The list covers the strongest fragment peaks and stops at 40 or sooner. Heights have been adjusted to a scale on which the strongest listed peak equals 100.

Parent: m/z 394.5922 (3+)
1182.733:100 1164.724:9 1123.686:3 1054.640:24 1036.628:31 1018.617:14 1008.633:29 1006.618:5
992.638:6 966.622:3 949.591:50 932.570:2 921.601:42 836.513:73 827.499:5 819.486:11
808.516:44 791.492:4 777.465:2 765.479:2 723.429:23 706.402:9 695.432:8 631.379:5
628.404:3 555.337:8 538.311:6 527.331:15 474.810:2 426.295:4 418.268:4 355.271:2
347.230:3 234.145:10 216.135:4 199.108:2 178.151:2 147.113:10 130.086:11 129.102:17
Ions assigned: y1 = 147.113 | y6 = 631.379 | y8 = 827.499 | b3 = 355.271 | y1-H2O = 129.102 | y1-NH3 = 130.086
Hits:
  KILPVGGIKEK - 0.85
  KPKRGRPKSK - 0.10
More than one peptide fits the precursor and some of the fragments.
Modifications: none; Mass error: +0.4 ppm; Share of listed intensity explained: 8%; Cleavages seen: 3 of 10; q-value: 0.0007; Neutral mass: 1180.755 Da
Probable second peptide in the scan: RIREPALLSK, charge 3, m/z 394.92; its peaks: y2 = 234.145 | y3 = 347.230 | b3 = 426.295 | b4 = 555.337 | y6 = 628.404 | b6 = 723.429 | b7 = 836.513 | b8 = 949.591 | b9 = 1036.628

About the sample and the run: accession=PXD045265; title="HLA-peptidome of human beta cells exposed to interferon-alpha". The sample derives from Homo sapiens. Immunopeptidomics of the human ECN90 beta-cell line, resting or exposed to interferon-alpha, to see how the cytokine changes the HLA class I peptide repertoire. Only interferon-alpha-treated runs are present in this subset, with biological replicates split into odd and even HPLC fractions. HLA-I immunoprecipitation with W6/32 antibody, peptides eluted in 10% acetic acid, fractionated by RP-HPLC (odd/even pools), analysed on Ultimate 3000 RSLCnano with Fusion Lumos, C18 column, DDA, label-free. Measurement was carried out with no protease digestion.